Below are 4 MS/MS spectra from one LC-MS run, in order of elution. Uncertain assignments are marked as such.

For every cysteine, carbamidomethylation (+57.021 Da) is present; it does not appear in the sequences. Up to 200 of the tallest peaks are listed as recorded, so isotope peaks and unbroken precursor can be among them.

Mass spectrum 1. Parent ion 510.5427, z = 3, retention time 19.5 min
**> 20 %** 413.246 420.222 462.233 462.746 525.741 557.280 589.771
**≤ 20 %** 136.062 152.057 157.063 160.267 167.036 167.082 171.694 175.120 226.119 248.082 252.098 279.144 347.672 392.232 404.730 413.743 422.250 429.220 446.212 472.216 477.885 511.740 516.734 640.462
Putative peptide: SS(+79.97)PGAGPSDHHSASR - medium; else S(+79.97)SPGAGPSDHHSASR - very low
Ions assigned (best match):
157.063 b2-H3PO4+
175.120 y1+
226.119 int(PGA)
279.144 y5++
347.672 y6++
420.222 y4+
477.885 precursor-H3PO4+++
516.734 y10-H2O++
525.741 y10++
557.280 y5+
589.771 y12++

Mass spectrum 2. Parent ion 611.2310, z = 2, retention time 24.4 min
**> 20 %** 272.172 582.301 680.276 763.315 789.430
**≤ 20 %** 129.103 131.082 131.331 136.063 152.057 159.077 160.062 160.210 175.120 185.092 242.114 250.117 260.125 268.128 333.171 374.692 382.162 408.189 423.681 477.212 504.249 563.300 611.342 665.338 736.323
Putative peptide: SATTT(+79.97)PSGS(+79.97)PR - fairly high
Intensity explained: 69%
Ions assigned:
131.082 a2+
159.077 b2+
175.120 y1+
185.092 int(PS)
242.114 b3-H2O+
260.125 b3+
272.172 y2+
382.162 y7-H3PO4++
582.301 y6-H3PO4+
680.276 y6+
763.315 y7-H3PO4+

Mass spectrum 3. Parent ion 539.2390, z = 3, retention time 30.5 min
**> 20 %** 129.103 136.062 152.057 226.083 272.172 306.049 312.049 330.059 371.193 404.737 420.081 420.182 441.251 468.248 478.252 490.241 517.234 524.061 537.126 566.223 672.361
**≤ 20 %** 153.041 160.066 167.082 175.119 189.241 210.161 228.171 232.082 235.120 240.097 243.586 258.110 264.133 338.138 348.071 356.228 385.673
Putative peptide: VKQEPPS(+79.97)PPHS(+79.97)PR - high
Intensity explained: 40% | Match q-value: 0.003
Ions assigned:
175.119 y1+
210.161 b2-H2O+
228.171 b2+
272.172 y2+
356.228 b3+
385.673 y6++
420.182 y7-H3PO4++
468.248 b4-NH3+
478.252 y4-H3PO4+
517.234 y9-H3PO4++
566.223 y9++
672.361 y6-H3PO4+

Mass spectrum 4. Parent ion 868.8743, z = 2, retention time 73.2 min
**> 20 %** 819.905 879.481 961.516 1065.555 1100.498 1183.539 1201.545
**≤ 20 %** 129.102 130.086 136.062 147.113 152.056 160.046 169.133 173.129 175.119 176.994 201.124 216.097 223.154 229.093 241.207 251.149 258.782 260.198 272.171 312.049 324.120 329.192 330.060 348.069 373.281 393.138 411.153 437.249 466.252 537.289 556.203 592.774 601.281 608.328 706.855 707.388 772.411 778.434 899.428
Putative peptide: (+42.01)-S(+79.97)DPSYWTAVAAPGHR - high
Intensity explained: 34% | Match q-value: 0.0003
Ions assigned:
175.119 y1+
324.120 b3-H3PO4+
411.153 b4-H3PO4+
466.252 y4+
537.289 y5+
608.328 y6+
706.855 y13++
707.388 y7+
778.434 y8+
879.481 y9+
1065.555 y10+

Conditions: The material is from Mus musculus. Sample details: extract: TiO2 phosphopeptide enrichment. The proteins had been digested by trypsin. Mass spectrometer used: Q Exactive Plus.